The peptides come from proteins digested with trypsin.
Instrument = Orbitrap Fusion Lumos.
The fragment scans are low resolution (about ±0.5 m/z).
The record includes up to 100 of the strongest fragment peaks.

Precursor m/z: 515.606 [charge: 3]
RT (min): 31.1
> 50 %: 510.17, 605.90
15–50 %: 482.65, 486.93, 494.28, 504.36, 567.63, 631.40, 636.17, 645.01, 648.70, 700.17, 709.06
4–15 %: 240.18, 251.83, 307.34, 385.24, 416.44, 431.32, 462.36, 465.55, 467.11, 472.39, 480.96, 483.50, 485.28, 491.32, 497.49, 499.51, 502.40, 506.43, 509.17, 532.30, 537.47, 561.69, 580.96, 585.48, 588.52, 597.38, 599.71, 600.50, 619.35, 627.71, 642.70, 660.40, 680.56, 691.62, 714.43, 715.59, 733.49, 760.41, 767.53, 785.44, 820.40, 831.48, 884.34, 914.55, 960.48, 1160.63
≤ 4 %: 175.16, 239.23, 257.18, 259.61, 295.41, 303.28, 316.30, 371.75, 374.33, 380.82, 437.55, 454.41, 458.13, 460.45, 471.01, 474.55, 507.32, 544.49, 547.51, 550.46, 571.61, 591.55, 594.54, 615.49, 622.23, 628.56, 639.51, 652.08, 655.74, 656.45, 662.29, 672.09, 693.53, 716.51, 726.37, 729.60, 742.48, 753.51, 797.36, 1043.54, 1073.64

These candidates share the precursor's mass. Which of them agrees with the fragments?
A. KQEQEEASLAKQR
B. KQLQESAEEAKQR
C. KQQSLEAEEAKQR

Option C, KQQSLEAEEAKQR.

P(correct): 0.99
Fragment assignments: 645.01 = y11^2, 709.06 = y12^2, 631.40 = y5, 831.48 = y7, 502.40 = y4, 760.41 = y6, 580.96 = y10^2, 416.44 = y7^2, 785.44 = b7, 714.43 = b6, 960.48 = y8, 472.39 = b4, 431.32 = y3, 914.55 = b8, 1160.63 = y10, 385.24 = b3, 485.28 = y4-NH3, 240.18 = b2-NH3, 537.47 = y9^2, 175.16 = y1, 380.82 = y6^2, 303.28 = y2, 1073.64 = y9, 1043.54 = b9, 239.23 = b2-H2O, 257.18 = b2